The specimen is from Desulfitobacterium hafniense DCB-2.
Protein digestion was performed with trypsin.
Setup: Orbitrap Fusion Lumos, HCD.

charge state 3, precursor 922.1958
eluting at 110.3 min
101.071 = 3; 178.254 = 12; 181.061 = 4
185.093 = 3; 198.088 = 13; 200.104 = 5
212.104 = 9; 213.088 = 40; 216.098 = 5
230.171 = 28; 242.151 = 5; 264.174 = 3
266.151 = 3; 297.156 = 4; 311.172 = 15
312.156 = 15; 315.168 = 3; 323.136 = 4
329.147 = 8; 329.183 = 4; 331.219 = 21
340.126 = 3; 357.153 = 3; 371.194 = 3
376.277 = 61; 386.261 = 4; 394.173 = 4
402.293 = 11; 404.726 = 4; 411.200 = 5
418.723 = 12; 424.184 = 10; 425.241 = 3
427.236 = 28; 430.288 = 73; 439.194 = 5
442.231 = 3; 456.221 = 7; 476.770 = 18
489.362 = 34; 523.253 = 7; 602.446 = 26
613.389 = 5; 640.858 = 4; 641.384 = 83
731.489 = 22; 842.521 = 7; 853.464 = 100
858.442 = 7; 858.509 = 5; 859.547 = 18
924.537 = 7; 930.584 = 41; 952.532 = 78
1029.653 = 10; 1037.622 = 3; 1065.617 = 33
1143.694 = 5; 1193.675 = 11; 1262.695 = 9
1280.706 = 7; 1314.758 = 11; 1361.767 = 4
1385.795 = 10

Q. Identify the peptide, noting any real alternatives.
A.
#1 [TMT6plex]-TVPNPDVIQSVAGNNVAQELIK[TMT6plex]: confident

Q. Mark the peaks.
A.
853.464 → b6
641.384 → b4
952.532 → b7
430.288 → b2
376.277 → y1
930.584 → y6
213.088 → internal-PD
489.362 → y2
1065.617 → b8
230.171 → tag ion
602.446 → y3
731.489 → y4
331.219 → b1
859.547 → y5
312.156 → internal-PDV
311.172 → internal-VPN
198.088 → internal-QS-H2O
1193.675 → b9
402.293 → a2
1314.758 → y10
1029.653 → y7
1385.795 → y11
424.184 → internal-PNPD
212.104 → internal-PN
1262.695 → b10-H2O
329.147 → internal-AQE
1280.706 → b10
924.537 → a7
842.521 → y5-NH3
523.253 → internal-PNPDV
200.104 → internal-AQ
1143.694 → y8
613.389 → a4
216.098 → internal-QS
242.151 → internal-IQ
297.156 → internal-QSV-H2O
1361.767 → b11-H2O
329.183 → internal-IQS
357.153 → internal-AGNN
371.194 → internal-QEL
101.071 → immonium Q
185.093 → internal-PD-CO
315.168 → internal-QSV
442.231 → internal-AQEL
1037.622 → a8
425.241 → internal-PDVI